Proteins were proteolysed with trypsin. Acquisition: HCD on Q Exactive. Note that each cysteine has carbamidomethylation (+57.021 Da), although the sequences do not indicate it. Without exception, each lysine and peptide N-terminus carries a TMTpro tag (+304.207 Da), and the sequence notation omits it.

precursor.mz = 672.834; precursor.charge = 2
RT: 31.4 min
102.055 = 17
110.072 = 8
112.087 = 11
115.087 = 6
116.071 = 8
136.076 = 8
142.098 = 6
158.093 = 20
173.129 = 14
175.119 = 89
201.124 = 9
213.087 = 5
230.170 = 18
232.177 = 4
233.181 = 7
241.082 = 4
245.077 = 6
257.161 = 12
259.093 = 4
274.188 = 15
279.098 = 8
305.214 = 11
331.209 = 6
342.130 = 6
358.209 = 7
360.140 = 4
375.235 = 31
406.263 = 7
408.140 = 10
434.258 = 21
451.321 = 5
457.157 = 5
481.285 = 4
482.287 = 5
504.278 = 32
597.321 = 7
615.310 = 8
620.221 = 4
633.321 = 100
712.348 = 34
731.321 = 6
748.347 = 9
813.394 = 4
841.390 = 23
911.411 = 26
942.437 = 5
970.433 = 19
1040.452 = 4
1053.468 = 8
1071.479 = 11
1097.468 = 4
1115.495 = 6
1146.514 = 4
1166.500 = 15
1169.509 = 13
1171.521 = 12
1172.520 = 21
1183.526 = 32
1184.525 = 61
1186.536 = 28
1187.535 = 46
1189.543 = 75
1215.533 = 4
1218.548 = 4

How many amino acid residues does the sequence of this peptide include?
Number of residues: 8.

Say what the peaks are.
175.119,y1+ +R
274.188,y2+ +V
375.235,y3+ +T
504.278,y4+ +E
633.321,y5+ +E
748.347,y6+ +D
911.411,y7+ +Y
434.258,b1+ +E
597.321,b2+ +Y
712.348,b3+ +D
841.390,b4+ +E
970.433,b5+ +E
1071.479,b6+ +T
158.093,y1-NH3+
257.161,y2-NH3+
358.209,y3-NH3+
615.310,y5-H2O+
731.321,y6-NH3+
1053.468,b6-H2O+
406.263,a1+
813.394,a4+
942.437,a5+
173.129,internal TV-CO
201.124,internal TV
241.082,internal EE-H2O
245.077,internal DE
259.093,internal EE
279.098,internal YD
342.130,internal EET-H2O
360.140,internal EET
408.140,internal YDE
102.055,Imm-E
112.087,Imm-R-NH3
136.076,Imm-Y
305.214,tag ion

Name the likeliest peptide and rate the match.
EYDEETVR
Probability: 0.99

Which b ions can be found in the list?
b1, b2, b3, b4, b5 and b6.

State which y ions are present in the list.
y1, y2, y3, y4, y5, y6 and y7.

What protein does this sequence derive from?
NAD kinase 2, mitochondrial (NADK2, Q4G0N4), residues 143 to 150.

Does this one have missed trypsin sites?
Missed sites: 0.